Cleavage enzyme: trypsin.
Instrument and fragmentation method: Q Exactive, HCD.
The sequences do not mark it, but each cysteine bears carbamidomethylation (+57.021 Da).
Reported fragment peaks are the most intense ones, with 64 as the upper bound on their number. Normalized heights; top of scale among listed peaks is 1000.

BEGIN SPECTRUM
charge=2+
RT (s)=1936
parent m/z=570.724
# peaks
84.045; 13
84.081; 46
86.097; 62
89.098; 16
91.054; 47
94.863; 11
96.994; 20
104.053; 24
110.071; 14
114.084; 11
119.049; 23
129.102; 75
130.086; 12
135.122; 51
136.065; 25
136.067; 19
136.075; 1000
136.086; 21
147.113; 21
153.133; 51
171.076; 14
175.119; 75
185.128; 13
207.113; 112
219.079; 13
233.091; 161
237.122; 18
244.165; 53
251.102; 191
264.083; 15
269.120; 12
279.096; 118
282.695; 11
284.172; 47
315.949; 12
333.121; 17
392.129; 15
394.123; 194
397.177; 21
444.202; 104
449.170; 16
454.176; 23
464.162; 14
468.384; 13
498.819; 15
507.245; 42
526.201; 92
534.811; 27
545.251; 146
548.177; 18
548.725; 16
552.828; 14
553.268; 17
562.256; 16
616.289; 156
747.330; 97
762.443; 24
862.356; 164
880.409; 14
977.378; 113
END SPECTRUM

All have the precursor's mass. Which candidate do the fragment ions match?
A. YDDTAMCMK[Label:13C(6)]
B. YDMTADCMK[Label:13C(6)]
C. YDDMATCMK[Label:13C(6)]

Select C (YDDMATCMK[Label:13C(6)]). Matched b and y ions: 8 for A, 6 for B and 10 for C.

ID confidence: secure, 99%
Annotation: {"imm. Y": 136.075, "b3": 394.123, "a2": 251.102, "y7": 862.356, "y5": 616.289, "y4": 545.251, "b2": 279.096, "y8": 977.378, "y3": 444.202, "y6": 747.330, "y1": 153.133, "y1-H2O": 135.122, "y2": 284.172, "imm. M": 104.053, "int(ATC)": 333.121, "int(MATC)": 464.162}